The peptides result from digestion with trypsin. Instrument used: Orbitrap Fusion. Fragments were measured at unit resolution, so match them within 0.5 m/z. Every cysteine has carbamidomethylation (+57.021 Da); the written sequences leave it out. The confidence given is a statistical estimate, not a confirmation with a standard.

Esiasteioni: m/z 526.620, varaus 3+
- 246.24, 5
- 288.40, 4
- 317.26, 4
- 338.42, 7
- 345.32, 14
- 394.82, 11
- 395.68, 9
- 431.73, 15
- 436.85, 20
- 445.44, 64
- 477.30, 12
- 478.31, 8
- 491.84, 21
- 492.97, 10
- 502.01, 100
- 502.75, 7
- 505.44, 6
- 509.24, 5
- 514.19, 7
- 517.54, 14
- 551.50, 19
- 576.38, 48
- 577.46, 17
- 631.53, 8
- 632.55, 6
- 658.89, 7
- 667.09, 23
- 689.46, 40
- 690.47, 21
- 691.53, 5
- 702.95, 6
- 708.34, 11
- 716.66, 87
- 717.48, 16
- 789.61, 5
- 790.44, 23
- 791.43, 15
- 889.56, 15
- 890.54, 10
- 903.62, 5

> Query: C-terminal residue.
Residue: lysine (K).

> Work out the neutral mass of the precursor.
1576.838 Da, found by subtracting 1.00728 from the m/z and multiplying the difference by 3.

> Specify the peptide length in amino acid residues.
14 residues.

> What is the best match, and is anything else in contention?
1. RYANIGDVIVCAVK 99%

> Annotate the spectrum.
502.01 b9++; 716.66 b13++; 445.44 b8++; 576.38 y5; 689.46 y6; 667.09 b12++; 790.44 b7; 690.47 y6 M+1; 551.50 b10++; 577.46 y5 M+1; 889.56 b8; 345.32 y6++; 477.30 y4; 394.82 y7++; 890.54 b8 M+1; 631.53 b11++; 338.42 b6++; 505.44 b4; 246.24 y2; 903.62 y8; 317.26 y3

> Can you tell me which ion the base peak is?
That peak, m/z 502.01, is b9++: the first 9 residues (RYANIGDVI), charge 2+.

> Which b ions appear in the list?
b4, b6, b7, b8, b9, b10, b11, b12 and b13.